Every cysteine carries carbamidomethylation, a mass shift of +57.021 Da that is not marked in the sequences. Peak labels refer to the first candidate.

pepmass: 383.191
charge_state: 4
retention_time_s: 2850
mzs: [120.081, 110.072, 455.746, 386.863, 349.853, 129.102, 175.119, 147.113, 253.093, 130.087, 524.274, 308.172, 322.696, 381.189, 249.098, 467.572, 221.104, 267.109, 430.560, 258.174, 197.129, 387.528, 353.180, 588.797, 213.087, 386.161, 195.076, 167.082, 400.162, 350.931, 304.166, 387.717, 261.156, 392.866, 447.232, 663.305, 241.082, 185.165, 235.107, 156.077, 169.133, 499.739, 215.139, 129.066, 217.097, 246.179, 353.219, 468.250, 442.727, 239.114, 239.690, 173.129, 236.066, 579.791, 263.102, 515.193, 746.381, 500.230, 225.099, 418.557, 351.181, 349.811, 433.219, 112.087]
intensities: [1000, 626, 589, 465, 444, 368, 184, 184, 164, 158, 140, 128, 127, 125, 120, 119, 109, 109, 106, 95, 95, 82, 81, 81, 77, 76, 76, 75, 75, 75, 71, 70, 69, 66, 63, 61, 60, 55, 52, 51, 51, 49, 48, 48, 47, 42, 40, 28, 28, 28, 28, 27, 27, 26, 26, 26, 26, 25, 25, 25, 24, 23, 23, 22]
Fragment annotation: 175.119 [y1 +R], 258.174 [y4++ +AIR], 322.696 [y5++ +E], 455.746 [y7++ +HE], 304.166 [y7+++], 524.274 [y8++ +H], 349.853 [y8+++], 588.797 [y9++ +E], 392.866 [y9+++], 430.560 [y10+++ +I], 241.082 [b2 +(-17.03)-QE], 447.232 [y7-NH3++], 579.791 [y9-H2O++], 213.087 [a2], 110.072 [H immonium], 112.087 [R-NH3 immonium]
Suggested sequence: (-17.03)-QEIEHHEEAIRR
Assignment confidence: almost certain
Modifications: cyclisation to pyroglutamate on the N-terminus
Elemental formula: C64H100N22O22
Matched intensity: 37%
Bond coverage: 7 of 11
Observed mass: 1528.735 Da
Residues the ladder does not order: Q1-E2, H6-E7, A9-R11

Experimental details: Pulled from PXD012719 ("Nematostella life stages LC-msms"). Derived from Nematostella vectensis. Enzymatic digestion was performed using trypsin. The measurements used Q Exactive as the mass spectrometer and HCD for fragmentation.